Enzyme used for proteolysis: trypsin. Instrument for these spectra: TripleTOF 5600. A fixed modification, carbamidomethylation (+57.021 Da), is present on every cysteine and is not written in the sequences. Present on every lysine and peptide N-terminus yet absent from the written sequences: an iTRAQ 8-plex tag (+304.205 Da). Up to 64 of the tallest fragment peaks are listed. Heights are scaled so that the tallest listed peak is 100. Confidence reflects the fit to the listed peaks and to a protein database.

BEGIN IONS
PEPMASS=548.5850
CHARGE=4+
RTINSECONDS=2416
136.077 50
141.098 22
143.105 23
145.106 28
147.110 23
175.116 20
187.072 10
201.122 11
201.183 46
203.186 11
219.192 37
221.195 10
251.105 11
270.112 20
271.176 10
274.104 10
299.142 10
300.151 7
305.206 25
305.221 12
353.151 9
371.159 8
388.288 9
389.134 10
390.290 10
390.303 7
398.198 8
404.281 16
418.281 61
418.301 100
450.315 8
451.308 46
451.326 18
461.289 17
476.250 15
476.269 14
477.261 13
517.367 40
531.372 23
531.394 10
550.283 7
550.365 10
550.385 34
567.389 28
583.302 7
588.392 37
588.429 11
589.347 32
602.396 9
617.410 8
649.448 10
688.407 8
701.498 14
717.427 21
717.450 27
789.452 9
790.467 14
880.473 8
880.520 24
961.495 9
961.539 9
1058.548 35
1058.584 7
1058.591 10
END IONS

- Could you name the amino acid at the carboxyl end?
  Arginine, written R.

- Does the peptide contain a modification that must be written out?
  None.

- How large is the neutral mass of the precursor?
  Applying (m/z − 1.00728) × 4 yields 2190.311 Da.

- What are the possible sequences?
  LVALKPGDTVLGMIR [0.99]

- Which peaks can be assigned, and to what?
  418.301	b1+
517.367	b2+
588.392	b3+
589.347	y5+
567.389	b5++
175.116	y1+
476.269	y4+
701.498	b4+
271.176	y2-NH3+
961.495	y9+
789.452	y7+
688.407	y6+
390.303	a1+
583.302	int. PGDTVL
1058.584	y10+

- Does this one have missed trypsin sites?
  Missed sites: 0.